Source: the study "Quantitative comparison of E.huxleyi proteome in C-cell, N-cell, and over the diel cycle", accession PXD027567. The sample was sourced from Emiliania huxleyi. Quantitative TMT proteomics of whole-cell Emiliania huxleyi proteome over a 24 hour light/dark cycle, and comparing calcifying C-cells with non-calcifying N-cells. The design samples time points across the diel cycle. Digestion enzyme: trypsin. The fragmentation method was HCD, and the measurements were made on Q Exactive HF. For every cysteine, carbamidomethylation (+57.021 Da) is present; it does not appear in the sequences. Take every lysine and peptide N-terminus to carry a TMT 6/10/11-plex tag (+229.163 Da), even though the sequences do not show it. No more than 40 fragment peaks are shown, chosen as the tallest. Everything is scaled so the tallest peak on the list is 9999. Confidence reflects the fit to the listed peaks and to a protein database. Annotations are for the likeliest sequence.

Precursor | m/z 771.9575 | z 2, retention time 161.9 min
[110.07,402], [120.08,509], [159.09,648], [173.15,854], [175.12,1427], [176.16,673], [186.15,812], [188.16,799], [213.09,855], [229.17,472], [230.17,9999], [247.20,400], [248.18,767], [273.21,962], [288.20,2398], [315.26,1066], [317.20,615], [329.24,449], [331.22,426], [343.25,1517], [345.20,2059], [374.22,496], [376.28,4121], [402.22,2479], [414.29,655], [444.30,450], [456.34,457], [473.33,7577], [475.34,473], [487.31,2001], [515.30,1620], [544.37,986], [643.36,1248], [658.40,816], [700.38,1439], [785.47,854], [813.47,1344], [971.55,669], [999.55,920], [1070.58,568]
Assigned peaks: 376.28 is y(1) +K, 473.33 is y(2) +P, 544.37 is y(3) +A, 345.20 is b(1) +D, 402.22 is b(2) +G, 515.30 is b(3) +I, 643.36 is b(4) +Q, 700.38 is b(5) +G, 813.47 is b(6) +L, 999.55 is b(7) +W, 1070.58 is b(8) +A, 317.20 is a(1), 374.22 is a(2), 487.31 is a(3), 785.47 is a(6), 971.55 is a(7), 159.09 is imm. W, 230.17 is cleaved tag
Best candidate: DGIQGLWAPK
Certainty: 99%
PTMs: only the fixed ones
Elemental formula: C66[13C]8H117N15[15N]2O18
Monoisotopic mass: 1541.8972 Da
Protein: Light harvesting protein (Lhcf59, R1BTM8)
Position in protein: 159-168
Specificity: one end was not made by the enzyme